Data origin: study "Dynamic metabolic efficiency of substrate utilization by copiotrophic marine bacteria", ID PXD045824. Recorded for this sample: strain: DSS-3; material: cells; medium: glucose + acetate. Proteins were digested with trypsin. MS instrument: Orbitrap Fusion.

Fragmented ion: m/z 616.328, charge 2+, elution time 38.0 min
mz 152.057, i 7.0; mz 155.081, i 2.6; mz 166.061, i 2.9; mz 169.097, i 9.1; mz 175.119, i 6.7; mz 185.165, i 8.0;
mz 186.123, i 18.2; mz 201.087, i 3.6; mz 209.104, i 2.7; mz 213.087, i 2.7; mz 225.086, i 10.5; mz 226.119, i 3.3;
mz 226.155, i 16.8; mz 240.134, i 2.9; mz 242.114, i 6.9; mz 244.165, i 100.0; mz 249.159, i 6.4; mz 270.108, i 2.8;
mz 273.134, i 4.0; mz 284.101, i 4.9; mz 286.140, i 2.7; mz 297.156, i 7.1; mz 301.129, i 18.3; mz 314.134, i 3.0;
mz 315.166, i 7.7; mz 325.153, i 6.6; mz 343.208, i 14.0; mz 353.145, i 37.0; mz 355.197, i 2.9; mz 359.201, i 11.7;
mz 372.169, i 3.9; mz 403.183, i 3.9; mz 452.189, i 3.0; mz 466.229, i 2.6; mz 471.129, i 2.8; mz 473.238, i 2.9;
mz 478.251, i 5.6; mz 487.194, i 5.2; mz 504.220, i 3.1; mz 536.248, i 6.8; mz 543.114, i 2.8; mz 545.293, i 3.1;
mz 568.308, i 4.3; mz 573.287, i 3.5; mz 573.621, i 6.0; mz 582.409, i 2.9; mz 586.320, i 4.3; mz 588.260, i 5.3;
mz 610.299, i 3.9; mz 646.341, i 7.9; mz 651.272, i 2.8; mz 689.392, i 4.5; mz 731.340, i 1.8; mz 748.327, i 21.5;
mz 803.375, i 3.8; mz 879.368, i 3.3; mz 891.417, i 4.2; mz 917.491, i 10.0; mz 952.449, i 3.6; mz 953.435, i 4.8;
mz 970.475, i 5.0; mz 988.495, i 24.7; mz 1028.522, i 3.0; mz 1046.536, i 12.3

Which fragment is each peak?
244.165: y_2 +PK
545.293: y_5 +SVD
646.341: y_6 +T
917.491: y_9 +GTI
1046.536: y_10 +E
186.123: b_2 +GK
315.166: b_3 +E
473.238: b_5 +GT
586.320: b_6 +I
988.495: b_10
226.155: y_2-H2O
1028.522: y_10-H2O
169.097: b_2-NH3
297.156: b_3-H2O
568.308: b_6-H2O
970.475: b_10-H2O
213.087: internal DP
403.183: internal TSVD

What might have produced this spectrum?
GKEGTITSVDPK
Probability correct: 99%